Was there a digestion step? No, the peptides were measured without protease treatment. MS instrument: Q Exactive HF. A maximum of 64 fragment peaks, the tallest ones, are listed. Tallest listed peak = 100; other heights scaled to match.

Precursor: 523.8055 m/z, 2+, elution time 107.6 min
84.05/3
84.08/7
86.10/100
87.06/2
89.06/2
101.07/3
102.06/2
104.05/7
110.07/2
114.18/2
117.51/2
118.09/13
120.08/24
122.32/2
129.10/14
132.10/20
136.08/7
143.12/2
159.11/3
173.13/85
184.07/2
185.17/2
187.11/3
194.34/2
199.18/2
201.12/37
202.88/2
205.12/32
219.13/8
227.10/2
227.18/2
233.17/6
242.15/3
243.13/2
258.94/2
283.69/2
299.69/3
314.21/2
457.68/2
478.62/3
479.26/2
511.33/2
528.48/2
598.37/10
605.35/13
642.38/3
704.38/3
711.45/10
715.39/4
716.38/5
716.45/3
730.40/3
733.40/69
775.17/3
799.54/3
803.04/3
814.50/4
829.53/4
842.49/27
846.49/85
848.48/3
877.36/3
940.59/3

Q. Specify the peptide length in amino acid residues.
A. Number of residues: 9.

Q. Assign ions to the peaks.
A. 84.05 imm(Q-NH3), 86.10 imm(L/I), 101.07 imm(Q), 104.05 imm(M), 118.09 y1, 173.13 a2, 187.11 y2-H2O, 199.18 internal LI-CO, 201.12 b2, 205.12 y2, 227.18 internal LI, 242.15 internal IQ, 299.69 b5^2, 314.21 b3, 511.33 internal LIQR, 598.37 b5, 605.35 y5, 711.45 b6, 715.39 y6-H2O, 716.38 y6-NH3, 733.40 y6, 814.50 a7, 842.49 b7, 846.49 y7

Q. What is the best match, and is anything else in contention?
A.
1. SLIQRLMSV [0.99]

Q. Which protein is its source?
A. Ubiquitin carboxyl-terminal hydrolase 34 (USP34, Q70CQ2), residues 1593 to 1601.